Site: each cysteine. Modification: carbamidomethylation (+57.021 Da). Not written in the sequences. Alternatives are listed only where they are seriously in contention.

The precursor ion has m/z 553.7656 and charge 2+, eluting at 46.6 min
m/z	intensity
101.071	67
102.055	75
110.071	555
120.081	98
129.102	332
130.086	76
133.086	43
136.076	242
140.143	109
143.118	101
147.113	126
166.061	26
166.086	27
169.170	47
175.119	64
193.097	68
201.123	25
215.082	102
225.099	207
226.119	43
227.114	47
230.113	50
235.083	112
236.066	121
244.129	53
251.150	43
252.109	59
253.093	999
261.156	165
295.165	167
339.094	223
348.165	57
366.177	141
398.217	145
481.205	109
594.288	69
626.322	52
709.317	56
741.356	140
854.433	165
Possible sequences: {"DHLDIDHNK": "99%"}
Modified residues: none; Formula: C46H71N15O17; Error: +1.3 ppm; Share of listed intensity explained: 68%; Source protein: Filaggrin (FLG, P20930); Location: 59-67; Taxon: Homo sapiens; Order not shown by the fragments: D1-H2
Assigned peaks:
immonium H	110.071
y(1)-H2O	129.102
y(1)-NH3	130.086
y(1)	147.113
a(2)	225.099
b(2)-H2O	235.083
y(2)-NH3	244.129
internal HL	251.150
internal HN	252.109
b(2)	253.093
y(2)	261.156
b(3)-H2O	348.165
b(3)	366.177
y(3)	398.217
b(4)	481.205
b(5)	594.288
y(5)	626.322
b(6)	709.317
y(6)	741.356
y(7)	854.433

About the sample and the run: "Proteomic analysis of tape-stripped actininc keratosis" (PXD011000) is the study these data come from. Sample organism: Homo sapiens. Conditions of this sample: material: skin stratum corneum (tape strip); clinical group: actinic keratosis lesion. Enzyme: trypsin. Spectra from Q Exactive, fragmentation method HCD.